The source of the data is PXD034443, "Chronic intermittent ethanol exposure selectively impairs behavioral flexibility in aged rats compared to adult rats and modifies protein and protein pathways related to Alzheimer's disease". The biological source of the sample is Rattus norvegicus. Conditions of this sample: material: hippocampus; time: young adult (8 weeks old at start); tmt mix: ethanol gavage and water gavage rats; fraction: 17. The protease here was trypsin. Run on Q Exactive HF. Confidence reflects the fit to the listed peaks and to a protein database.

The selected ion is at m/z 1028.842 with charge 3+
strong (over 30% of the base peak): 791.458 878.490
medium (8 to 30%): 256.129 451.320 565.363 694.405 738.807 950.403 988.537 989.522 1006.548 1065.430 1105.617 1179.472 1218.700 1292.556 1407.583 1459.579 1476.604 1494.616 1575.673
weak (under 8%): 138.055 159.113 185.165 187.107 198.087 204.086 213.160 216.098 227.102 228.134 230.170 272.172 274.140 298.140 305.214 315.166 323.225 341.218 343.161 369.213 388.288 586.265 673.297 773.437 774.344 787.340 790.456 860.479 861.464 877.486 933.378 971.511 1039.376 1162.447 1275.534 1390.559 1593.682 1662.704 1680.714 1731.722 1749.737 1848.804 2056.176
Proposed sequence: TGPLGC(cam)SNYDNLDSVSSVLVQSPENK(tmtpro), probability 99%
Modified residues: carbamidomethylation on C6 and a TMTpro tag on K26; Elemental formula: C124[13C]7H211N33[15N]2O48S; Cleavages seen: 21 of 25; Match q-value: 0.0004; Observed mass: 3083.504 Da
Ion assignments:
791.458	y4
878.490	y5
1292.556	b12
1476.604	b14-H2O
1494.616	b14
1006.548	y6
1179.472	b11
1575.673	b15-H2O
1407.583	b13
565.363	y2
1105.617	y7
989.522	y6-NH3
451.320	y1
256.129	b3
1065.430	b10
988.537	y6-H2O
1218.700	y8
950.403	b9
694.405	y3
341.218	a4
586.265	b6
369.213	b4
1390.559	b13-NH3
1275.534	b12-NH3
1162.447	b11-NH3
305.214	cleaved tag
1593.682	b15
1680.714	b16
228.134	a3
1662.704	b16-H2O
187.107	internal-SV
1749.737	b17-H2O
216.098	internal-QS
185.165	internal-VL-CO
787.340	b8
159.113	internal-SV-CO
861.464	y5-NH3
213.160	internal-VL
274.140	internal-SVS
227.102	internal-PE
315.166	internal-VQS
933.378	b9-NH3
1848.804	b18-H2O
860.479	y5-H2O
343.161	internal-DNL
198.087	internal-QS-H2O
673.297	b7